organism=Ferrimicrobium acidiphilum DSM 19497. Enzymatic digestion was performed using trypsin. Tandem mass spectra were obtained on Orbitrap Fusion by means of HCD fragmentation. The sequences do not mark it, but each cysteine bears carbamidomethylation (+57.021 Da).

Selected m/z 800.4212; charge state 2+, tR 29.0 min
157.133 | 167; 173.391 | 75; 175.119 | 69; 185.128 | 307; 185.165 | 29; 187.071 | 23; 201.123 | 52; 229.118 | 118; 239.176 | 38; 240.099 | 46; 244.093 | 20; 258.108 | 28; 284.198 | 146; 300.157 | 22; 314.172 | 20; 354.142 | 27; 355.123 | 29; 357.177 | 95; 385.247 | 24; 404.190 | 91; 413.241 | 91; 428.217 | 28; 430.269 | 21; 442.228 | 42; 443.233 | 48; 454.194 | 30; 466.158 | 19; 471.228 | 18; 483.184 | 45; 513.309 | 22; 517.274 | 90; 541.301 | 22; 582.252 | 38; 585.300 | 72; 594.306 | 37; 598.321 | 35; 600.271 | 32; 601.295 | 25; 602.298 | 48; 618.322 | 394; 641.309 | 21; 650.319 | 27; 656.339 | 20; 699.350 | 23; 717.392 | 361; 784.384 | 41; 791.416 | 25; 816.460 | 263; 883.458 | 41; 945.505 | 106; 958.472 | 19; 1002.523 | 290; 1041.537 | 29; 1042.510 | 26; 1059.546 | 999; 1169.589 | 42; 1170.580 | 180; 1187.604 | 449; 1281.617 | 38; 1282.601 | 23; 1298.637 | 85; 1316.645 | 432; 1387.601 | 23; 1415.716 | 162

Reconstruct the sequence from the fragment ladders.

The precursor has m/z 800.4212 and charge 2+, which gives a neutral mass of 1598.828 Da.

For the y series, read from the C-terminus and start from water plus a proton (19.018):
y1 175.119: +156.101 = R
y3 404.190: +229.071 = maybe D + N; order not shown
y4 517.274: +113.084 = L/I
y5 618.322: +101.048 = T
y6 717.392: +99.070 = V
y7 816.460: +99.068 = V
y8 945.505: +129.045 = E
y9 1002.523: +57.018 = G
y10 1059.546: +57.023 = G
y11 1187.604: +128.058 = Q
y12 1316.645: +129.041 = E
y13 1415.716: +99.071 = V
How far from the last y ion to MH+? 184.12 = maybe A + L/I; order not shown

b series (read from the N-terminus; start 1.007, a proton):
b2 185.128: +184.121 = maybe A + L/I; order not shown
b3 284.198: +99.070 = V
b4 413.241: +129.043 = E
b5 541.301: +128.060 = Q
b6 598.321: +57.020 = G
b(n) 784.384: +186.063 = maybe W, or A + D, or E + G; order not shown
b(n) 883.458: +99.074 = V

From these steps alone: (184.121 Da)VEQGGEVVTL(229.071 Da)R. L stands for leucine or isoleucine, which have the same mass.

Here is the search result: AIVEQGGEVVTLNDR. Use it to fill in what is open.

- AI: calculated 184.121, observed 184.121
- ND: calculated 229.070, observed 229.071
Calculated mass 1598.826 Da; observed 1598.828 Da.

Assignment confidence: 99%
Assigned peaks:
157.133 → a2
175.119 → y1
185.128 → b2
187.071 → internal-GE
201.123 → internal-VT
229.118 → internal-VE
240.099 → internal-EQ-H2O
244.093 → internal-GGE
258.108 → internal-EQ
284.198 → b3
357.177 → internal-VEQ
385.247 → a4
404.190 → y3
413.241 → b4
517.274 → y4
541.301 → b5
585.300 → y11-H2O++
594.306 → y11++
598.321 → b6
601.295 → y5-NH3
618.322 → y5
650.319 → y12-NH3++
699.350 → y13-H2O++
717.392 → y6
784.384 → b8
791.416 → prec-H2O++
816.460 → y7
883.458 → b9
945.505 → y8
1002.523 → y9
1041.537 → y10-H2O
1042.510 → y10-NH3
1059.546 → y10
1169.589 → y11-H2O
1170.580 → y11-NH3
1187.604 → y11
1298.637 → y12-H2O
1316.645 → y12
1415.716 → y13